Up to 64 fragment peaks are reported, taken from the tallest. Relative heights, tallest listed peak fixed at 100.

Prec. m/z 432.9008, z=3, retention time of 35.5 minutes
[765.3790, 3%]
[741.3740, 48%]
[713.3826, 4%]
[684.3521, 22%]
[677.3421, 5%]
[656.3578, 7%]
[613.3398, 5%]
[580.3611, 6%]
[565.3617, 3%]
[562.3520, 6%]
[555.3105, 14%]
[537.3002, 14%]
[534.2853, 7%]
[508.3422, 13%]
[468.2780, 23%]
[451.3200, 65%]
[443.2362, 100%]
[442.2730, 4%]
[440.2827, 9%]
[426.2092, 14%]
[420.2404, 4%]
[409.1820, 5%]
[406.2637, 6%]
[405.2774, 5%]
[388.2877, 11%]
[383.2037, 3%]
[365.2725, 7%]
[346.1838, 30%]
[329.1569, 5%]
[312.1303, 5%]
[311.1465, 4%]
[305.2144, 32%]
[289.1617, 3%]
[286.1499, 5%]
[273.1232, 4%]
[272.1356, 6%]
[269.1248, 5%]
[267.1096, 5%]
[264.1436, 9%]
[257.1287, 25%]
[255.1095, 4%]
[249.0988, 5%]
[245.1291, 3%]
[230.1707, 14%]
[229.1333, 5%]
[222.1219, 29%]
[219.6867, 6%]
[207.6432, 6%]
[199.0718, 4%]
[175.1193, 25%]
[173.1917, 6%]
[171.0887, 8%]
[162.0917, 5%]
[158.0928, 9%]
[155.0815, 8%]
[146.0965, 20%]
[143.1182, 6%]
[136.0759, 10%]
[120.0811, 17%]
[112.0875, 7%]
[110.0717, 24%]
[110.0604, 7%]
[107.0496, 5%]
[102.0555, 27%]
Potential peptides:
1. (tmtpro)-YSEGIPGNR - firm
Modifications: a TMTpro tag on the N-terminus
Molecular formula: C50[13C]7H90N14[15N]2O18
Calculated mass: 1295.6795 Da
Mass error: +0.9 ppm
Matched intensity: 56%
Peak assignments:
[765.3790, 3%] = ?
[741.3740, 48%] = b_4
[713.3826, 4%] = a_4
[684.3521, 22%] = b_3
[677.3421, 5%] = ?
[656.3578, 7%] = a_3
[613.3398, 5%] = y_6
[580.3611, 6%] = ?
[565.3617, 3%] = ?
[562.3520, 6%] = ?
[555.3105, 14%] = b_2
[537.3002, 14%] = b_2-18
[534.2853, 7%] = ?
[508.3422, 13%] = ?
[468.2780, 23%] = b_1
[451.3200, 65%] = ?
[443.2362, 100%] = y_4
[442.2730, 4%] = ?
[440.2827, 9%] = a_1
[426.2092, 14%] = y_4-17
[420.2404, 4%] = ?
[409.1820, 5%] = ?
[406.2637, 6%] = ?
[405.2774, 5%] = ?
[388.2877, 11%] = ?
[383.2037, 3%] = ?
[365.2725, 7%] = ?
[346.1838, 30%] = y_3
[329.1569, 5%] = y_3-17
[312.1303, 5%] = ?
[311.1465, 4%] = ?
[305.2144, 32%] = intact tag
[289.1617, 3%] = y_2
[286.1499, 5%] = ?
[273.1232, 4%] = ?
[272.1356, 6%] = y_2-17
[269.1248, 5%] = int PGN
[267.1096, 5%] = ?
[264.1436, 9%] = ?
[257.1287, 25%] = ?
[255.1095, 4%] = ?
[249.0988, 5%] = ?
[245.1291, 3%] = ?
[230.1707, 14%] = ?
[229.1333, 5%] = ?
[222.1219, 29%] = y_4^2+
[219.6867, 6%] = ?
[207.6432, 6%] = ?
[199.0718, 4%] = ?
[175.1193, 25%] = y_1
[173.1917, 6%] = ?
[171.0887, 8%] = ?
[162.0917, 5%] = ?
[158.0928, 9%] = y_1-17
[155.0815, 8%] = int PG
[146.0965, 20%] = ?
[143.1182, 6%] = ?
[136.0759, 10%] = imm(Y)
[120.0811, 17%] = ?
[112.0875, 7%] = imm(R-17)
[110.0717, 24%] = ?
[110.0604, 7%] = ?
[107.0496, 5%] = ?
[102.0555, 27%] = imm(E)

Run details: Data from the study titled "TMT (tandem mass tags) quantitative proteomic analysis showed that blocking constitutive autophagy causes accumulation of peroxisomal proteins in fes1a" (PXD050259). Derived from Arabidopsis thaliana. Conditions of this sample: material: seedlings; medium: MS solid medium. Proteolysis: trypsin. Precursors were fragmented using HCD; instrument: Q Exactive HF.